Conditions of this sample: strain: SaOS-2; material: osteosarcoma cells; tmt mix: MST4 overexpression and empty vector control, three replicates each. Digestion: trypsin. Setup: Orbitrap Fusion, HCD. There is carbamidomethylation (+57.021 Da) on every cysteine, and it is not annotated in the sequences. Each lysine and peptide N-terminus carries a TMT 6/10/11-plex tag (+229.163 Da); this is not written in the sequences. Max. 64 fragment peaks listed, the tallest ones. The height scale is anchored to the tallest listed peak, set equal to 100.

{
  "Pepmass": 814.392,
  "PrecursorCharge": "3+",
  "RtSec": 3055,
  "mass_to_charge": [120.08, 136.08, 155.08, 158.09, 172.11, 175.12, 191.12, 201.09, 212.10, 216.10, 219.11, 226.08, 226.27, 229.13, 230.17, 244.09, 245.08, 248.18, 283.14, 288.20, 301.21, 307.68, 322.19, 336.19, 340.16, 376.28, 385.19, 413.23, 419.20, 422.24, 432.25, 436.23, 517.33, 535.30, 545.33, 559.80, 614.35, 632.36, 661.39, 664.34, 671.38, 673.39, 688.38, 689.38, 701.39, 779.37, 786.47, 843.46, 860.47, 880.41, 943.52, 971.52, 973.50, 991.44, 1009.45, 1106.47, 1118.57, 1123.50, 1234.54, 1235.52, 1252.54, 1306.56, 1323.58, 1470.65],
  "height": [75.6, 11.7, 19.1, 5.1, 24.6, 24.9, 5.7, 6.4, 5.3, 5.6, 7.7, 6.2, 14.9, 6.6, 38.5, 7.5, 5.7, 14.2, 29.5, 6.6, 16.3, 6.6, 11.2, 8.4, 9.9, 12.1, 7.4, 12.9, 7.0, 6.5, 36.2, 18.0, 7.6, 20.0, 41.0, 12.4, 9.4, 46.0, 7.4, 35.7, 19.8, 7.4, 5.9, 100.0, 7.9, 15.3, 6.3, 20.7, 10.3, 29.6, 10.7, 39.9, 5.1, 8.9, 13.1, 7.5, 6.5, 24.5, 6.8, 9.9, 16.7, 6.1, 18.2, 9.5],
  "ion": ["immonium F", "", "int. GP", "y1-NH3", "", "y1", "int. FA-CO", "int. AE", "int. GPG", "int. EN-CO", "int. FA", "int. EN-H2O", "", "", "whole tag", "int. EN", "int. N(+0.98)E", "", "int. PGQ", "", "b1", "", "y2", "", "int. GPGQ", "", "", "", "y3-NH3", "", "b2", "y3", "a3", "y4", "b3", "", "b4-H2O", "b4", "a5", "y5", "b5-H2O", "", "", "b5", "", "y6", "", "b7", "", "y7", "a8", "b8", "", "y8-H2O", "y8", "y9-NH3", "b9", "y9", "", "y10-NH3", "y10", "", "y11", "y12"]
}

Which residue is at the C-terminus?
Arginine (R)

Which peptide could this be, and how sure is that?
AMLSGPGQFAENETN(+0.98)EVNFR (prob. 0.99)

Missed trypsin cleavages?
The peptide contains none.